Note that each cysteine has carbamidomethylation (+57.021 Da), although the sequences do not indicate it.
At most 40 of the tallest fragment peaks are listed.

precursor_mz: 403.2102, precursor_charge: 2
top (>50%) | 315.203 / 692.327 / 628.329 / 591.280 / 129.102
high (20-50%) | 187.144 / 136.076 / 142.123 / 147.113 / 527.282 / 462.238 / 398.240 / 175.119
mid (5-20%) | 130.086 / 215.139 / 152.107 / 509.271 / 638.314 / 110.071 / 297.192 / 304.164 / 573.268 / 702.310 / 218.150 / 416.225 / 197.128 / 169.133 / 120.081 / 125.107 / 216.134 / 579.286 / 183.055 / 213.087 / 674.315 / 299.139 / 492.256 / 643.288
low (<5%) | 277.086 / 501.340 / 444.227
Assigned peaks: {"147.11": "y1", "218.15": "y2", "315.20": "y3", "462.24": "y4", "591.28": "y5", "692.33": "y6", "215.14": "b2", "129.10": "y1-H2O", "130.09": "y1-NH3", "297.19": "y3-H2O", "398.24": "y4-CH4SO", "444.23": "y4-H2O", "527.28": "y5-CH4SO", "573.27": "y5-H2O", "628.33": "y6-CH4SO", "674.32": "y6-H2O", "197.13": "b2-H2O", "187.14": "a2", "277.09": "int EM[Oxidation]"}
Best match: LTEM[Oxidation]PAK
Est. probability: 99%
Modified residues: oxidation on M4
Theoretical neutral mass: 804.4051 Da
Precursor mass error: +0.9 ppm
Intensity explained: 72%
Cleavages seen: 6 of 6
Neutral mass: 804.406 Da
Stretches of unproven order: none

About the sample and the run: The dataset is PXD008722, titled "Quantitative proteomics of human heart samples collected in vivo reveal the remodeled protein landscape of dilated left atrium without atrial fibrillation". Sample: Homo sapiens. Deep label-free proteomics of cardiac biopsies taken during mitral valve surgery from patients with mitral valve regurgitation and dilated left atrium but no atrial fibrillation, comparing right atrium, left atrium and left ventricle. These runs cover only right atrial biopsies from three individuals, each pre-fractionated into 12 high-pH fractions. Sample conditions: material: right atrium biopsy; clinical group: mitral valve regurgitation; fraction: 7. The protease used was trypsin. Acquisition details: instrument Q Exactive, fragmentation HCD.